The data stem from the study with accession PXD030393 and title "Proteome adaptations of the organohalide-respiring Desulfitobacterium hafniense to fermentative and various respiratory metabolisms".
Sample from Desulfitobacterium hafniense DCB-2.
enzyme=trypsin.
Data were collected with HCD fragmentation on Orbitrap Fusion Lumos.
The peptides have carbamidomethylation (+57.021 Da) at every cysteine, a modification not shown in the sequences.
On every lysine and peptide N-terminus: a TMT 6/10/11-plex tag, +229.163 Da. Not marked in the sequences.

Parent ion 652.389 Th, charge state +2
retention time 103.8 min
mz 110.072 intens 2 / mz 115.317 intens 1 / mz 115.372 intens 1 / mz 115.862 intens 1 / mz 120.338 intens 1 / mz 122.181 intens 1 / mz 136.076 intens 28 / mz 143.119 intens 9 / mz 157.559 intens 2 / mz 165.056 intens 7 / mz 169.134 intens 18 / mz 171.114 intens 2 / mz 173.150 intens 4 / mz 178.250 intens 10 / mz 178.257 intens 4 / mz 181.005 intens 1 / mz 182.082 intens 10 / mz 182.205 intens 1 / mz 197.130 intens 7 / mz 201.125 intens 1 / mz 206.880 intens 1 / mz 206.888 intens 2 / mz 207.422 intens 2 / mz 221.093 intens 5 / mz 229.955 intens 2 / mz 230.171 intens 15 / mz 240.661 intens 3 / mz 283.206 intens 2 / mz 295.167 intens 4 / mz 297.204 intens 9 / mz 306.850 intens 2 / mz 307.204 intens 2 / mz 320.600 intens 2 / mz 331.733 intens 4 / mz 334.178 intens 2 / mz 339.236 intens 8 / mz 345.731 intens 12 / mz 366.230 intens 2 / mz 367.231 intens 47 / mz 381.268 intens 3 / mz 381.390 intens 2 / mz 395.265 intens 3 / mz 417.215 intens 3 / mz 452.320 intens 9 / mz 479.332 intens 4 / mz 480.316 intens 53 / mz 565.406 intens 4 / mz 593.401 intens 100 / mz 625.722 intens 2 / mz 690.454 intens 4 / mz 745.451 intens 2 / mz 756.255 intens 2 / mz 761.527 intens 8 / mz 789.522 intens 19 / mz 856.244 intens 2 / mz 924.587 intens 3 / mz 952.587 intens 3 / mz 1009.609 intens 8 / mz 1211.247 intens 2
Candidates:
1. HILPVYGLY: 99%
Elemental formula: C62[13C]4H99N12[15N]O14 | Matched intensity: 82% | Cleavages seen: 8 of 8 | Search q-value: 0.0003 | Protein: Arylsulfotransferase (Dhaf_3734, B8FRJ0) | Residues: 86-94
Fragment ions:
mz 110.072 intens 2 <H immonium> / mz 115.317 intens 1 <unassigned> / mz 115.372 intens 1 <unassigned> / mz 115.862 intens 1 <unassigned> / mz 120.338 intens 1 <unassigned> / mz 122.181 intens 1 <unassigned> / mz 136.076 intens 28 <Y immonium> / mz 143.119 intens 9 <int. GL-CO> / mz 157.559 intens 2 <unassigned> / mz 165.056 intens 7 <unassigned> / mz 169.134 intens 18 <int. PV-CO> / mz 171.114 intens 2 <int. GL> / mz 173.150 intens 4 <unassigned> / mz 178.250 intens 10 <unassigned> / mz 178.257 intens 4 <unassigned> / mz 181.005 intens 1 <unassigned> / mz 182.082 intens 10 <y1> / mz 182.205 intens 1 <unassigned> / mz 197.130 intens 7 <int. PV> / mz 201.125 intens 1 <unassigned> / mz 206.880 intens 1 <unassigned> / mz 206.888 intens 2 <unassigned> / mz 207.422 intens 2 <unassigned> / mz 221.093 intens 5 <int. YG> / mz 229.955 intens 2 <unassigned> / mz 230.171 intens 15 <tag ion> / mz 240.661 intens 3 <unassigned> / mz 283.206 intens 2 <unassigned> / mz 295.167 intens 4 <y2> / mz 297.204 intens 9 <unassigned> / mz 306.850 intens 2 <unassigned> / mz 307.204 intens 2 <unassigned> / mz 320.600 intens 2 <unassigned> / mz 331.733 intens 4 <unassigned> / mz 334.178 intens 2 <y3-H2O> / mz 339.236 intens 8 <a1> / mz 345.731 intens 12 <b4++> / mz 366.230 intens 2 <unassigned> / mz 367.231 intens 47 <b1> / mz 381.268 intens 3 <unassigned> / mz 381.390 intens 2 <unassigned> / mz 395.265 intens 3 <b5++> / mz 417.215 intens 3 <int. PVYG> / mz 452.320 intens 9 <a2> / mz 479.332 intens 4 <unassigned> / mz 480.316 intens 53 <b2> / mz 565.406 intens 4 <a3> / mz 593.401 intens 100 <b3> / mz 625.722 intens 2 <unassigned> / mz 690.454 intens 4 <b4> / mz 745.451 intens 2 <unassigned> / mz 756.255 intens 2 <unassigned> / mz 761.527 intens 8 <a5> / mz 789.522 intens 19 <b5> / mz 856.244 intens 2 <unassigned> / mz 924.587 intens 3 <a6> / mz 952.587 intens 3 <b6> / mz 1009.609 intens 8 <b7> / mz 1211.247 intens 2 <unassigned>